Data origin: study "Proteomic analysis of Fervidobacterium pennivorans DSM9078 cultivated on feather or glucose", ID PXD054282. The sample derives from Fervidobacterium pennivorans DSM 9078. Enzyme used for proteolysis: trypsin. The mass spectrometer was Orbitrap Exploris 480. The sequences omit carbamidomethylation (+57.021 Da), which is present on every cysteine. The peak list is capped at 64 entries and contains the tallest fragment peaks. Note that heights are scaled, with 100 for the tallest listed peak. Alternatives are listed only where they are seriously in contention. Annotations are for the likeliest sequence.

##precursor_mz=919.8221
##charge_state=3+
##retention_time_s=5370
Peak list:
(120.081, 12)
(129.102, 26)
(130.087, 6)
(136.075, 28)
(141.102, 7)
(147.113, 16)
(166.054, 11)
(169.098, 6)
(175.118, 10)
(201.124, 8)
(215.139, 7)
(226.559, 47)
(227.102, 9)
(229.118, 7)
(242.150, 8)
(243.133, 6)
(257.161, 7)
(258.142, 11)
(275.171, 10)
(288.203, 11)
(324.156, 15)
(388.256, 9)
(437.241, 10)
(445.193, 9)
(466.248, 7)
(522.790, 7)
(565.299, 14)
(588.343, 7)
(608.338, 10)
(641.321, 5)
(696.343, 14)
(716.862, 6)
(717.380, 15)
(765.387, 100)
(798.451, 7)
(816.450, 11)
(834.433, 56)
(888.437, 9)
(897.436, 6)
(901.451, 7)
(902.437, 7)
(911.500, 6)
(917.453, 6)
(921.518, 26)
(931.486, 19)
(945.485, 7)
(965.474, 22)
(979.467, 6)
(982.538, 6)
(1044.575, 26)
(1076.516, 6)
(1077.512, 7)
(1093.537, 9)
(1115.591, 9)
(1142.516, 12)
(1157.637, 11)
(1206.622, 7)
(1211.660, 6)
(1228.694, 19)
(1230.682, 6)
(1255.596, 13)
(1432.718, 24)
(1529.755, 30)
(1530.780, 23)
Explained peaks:
- y1, 147.113
- y2, 275.171
- y3, 388.256
- y5, 608.338
- y7, 834.433
- y8, 965.474
- y9, 1093.537
- y10, 1206.622
- y12, 1432.718
- y12++, 716.862
- y13, 1529.755
- y13++, 765.387
- b5, 588.343
- b6, 717.380
- b7, 816.450
- b8, 931.486
- b8++, 466.248
- b9, 1044.575
- b9++, 522.790
- b10, 1157.637
- b11, 1228.694
- y1-H2O, 129.102
- y1-NH3, 130.087
- y2-H2O, 257.161
- y2-NH3, 258.142
- y9-NH3, 1076.516
- b7-H2O, 798.451
- b11-NH3, 1211.660
- int AP-CO, 141.102
- int AP, 169.098
- int VE-CO, 201.124
- int EL-CO, 215.139
- int PE, 227.102
- int VE, 229.118
- int LQ, 242.150
- int EL, 243.133
- int PPE, 324.156
- int PPEL, 437.241
- int PPELQ, 565.299
- int PPELQM, 696.343
- immonium F, 120.081
- immonium Y, 136.075
- y9-NH3 iso1, 1077.512
Top hit: VFKNVEVDLIAPPELQMPEGYIQK
Confidence: firm, 99%
Next best: -
Modified residues: none; Calculated mass: 2756.4459 Da; Backbone bonds with an ion: 16 of 23; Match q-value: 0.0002; Source protein: Aspartate carbamoyltransferase (Ferpe_0278, H9UA76); Protein positions: 196-219; Protein's organism: Fervidobacterium pennivorans; Measured neutral mass: 2756.444 Da